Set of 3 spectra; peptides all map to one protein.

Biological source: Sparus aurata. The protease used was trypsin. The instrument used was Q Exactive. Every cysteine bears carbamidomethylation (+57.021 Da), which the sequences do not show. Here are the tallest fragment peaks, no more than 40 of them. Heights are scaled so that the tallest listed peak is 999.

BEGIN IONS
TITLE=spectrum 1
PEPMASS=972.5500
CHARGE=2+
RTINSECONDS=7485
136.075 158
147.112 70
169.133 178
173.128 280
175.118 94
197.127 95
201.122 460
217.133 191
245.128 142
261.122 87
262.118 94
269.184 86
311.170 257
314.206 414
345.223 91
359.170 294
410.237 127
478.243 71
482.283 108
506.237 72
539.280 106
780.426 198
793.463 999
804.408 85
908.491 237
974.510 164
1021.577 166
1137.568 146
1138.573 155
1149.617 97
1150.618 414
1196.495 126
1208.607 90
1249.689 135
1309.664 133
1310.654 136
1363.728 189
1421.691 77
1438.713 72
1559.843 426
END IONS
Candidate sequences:
* SLLAPVNVEIDPTIHGIR: 0.99
Peak annotations:
169.133: int PV-CO
173.128: a2
175.118: y1
197.127: int PV
201.122: b2
311.170: int PVN
314.206: b3
345.223: y3
410.237: int PVNV
482.283: y4
539.280: int PVNVE
780.426: y14++
793.463: y7
908.491: y8
1021.577: y9
1150.618: y10
1249.689: y11
1363.728: y12
1559.843: y14

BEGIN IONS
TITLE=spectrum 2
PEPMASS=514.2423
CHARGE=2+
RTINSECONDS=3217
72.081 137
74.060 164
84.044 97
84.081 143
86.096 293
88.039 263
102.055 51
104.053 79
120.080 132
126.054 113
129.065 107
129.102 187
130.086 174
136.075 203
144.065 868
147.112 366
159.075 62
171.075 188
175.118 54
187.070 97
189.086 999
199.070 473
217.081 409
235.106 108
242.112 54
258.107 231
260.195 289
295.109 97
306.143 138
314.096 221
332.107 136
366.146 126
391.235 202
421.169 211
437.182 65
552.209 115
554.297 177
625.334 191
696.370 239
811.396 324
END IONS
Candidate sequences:
* DTDAAYMIK: 0.99
Peak annotations:
74.060: imm T
84.081: imm K-NH3
86.096: imm L/I
88.039: a1
104.053: imm M
129.102: y1-H2O
130.086: y1-NH3
136.075: imm Y
147.112: y1
159.075: int DA-CO
187.070: int DA
189.086: a2
199.070: b2-H2O
217.081: b2
235.106: int AY
258.107: int DAA
260.195: y2
295.109: int YM
306.143: int AAY
314.096: b3-H2O
332.107: b3
366.146: int AYM
391.235: y3
421.169: int DAAY
437.182: int AAYM
554.297: y4
625.334: y5
696.370: y6
811.396: y7

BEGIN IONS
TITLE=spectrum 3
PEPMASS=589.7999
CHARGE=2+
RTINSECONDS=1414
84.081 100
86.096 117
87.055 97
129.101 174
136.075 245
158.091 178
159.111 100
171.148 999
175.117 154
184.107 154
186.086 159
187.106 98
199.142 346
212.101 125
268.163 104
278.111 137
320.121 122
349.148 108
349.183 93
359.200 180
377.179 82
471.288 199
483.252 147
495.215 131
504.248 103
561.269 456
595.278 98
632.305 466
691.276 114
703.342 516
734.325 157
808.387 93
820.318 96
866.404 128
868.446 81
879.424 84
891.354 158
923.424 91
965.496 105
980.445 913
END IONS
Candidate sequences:
* VVGGYAAGGSGQR: 0.99
Peak annotations:
136.075: imm Y
158.091: y1-NH3
171.148: a2
175.117: y1
186.086: int GQ
199.142: b2
278.111: int GGY
349.148: int GGYA
377.179: int VGGY
504.248: y5
561.269: y6
632.305: y7
703.342: y8
866.404: y9
923.424: y10
980.445: y11
Looks chimeric with: VSVAEGCDPSR [z=2] - b2 187.106, y3 359.200, y6 691.276, y7 820.318, y8 891.354

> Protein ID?
Keratin, type II cytoskeletal 8-like (LOC115583920, A0A671XHD7).

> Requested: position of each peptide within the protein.
VVGGYAAGGSGQR (93-105), SLLAPVNVEIDPTIHGIR (140-157), DTDAAYMIK (268-276).

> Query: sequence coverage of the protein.
They cover 7% of the protein, 40 of its 613 residues.